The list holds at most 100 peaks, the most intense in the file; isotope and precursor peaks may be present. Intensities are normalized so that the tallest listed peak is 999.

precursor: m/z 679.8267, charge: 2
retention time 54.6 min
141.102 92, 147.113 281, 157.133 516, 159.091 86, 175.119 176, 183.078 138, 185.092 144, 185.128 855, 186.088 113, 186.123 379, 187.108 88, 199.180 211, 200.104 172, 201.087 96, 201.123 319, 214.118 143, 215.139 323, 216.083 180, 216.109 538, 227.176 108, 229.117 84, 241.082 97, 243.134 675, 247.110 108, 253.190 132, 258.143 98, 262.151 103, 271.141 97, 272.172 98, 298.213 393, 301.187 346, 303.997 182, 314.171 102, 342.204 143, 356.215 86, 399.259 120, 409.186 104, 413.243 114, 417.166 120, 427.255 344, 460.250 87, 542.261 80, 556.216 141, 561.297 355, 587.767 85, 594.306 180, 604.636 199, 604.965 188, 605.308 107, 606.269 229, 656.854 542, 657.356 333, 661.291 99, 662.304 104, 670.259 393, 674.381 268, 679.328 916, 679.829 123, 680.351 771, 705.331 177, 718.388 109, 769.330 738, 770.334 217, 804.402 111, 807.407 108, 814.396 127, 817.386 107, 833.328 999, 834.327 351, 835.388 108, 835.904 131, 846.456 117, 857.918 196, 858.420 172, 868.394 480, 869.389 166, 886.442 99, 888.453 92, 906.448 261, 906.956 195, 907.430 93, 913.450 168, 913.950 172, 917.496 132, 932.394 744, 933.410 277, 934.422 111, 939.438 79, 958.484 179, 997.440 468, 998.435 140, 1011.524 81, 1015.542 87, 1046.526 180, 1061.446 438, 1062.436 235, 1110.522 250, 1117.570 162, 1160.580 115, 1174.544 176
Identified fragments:
157.133,a2
175.119,y1
185.128,b2
262.151,y2
298.213,b3
342.204,LEV internal
356.215,LLE internal
399.259,a4
409.186,y3
417.166,y6(2+)
427.255,b4
556.216,y4
587.767,y9(2+)
606.269,y5-CH4SO
670.259,y5
679.829,p(2+)
769.330,y6-CH4SO
770.334,y6-CH4SO iso1
833.328,y6
834.327,y6 iso1
868.394,y7-CH4SO
932.394,y7
997.440,y8-CH4SO
998.435,y8-CH4SO iso1
1061.446,y8
1110.522,y9-CH4SO
Likeliest peptide: ALLEVYNM(ox)M(ox)SR, 99%
Calculated mass: 1357.6370 Da
Error: +1.4 ppm
Cleavages seen: 9 of 10
Protein's organism: Bos taurus
Precursor neutral mass: 1357.639 Da
Order not fixed by the main ion series: A1-L2

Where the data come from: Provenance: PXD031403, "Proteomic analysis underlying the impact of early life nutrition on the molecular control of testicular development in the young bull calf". The sample derives from Bos taurus. Holstein bull calves were fed a high or moderate plane of nutrition for the first 12 weeks of life. Testes parenchyma proteomes were compared to see how early life nutrition affects testicular development. The digestion used trypsin. Mass spectrometer: Q Exactive. Fragmentation method: HCD.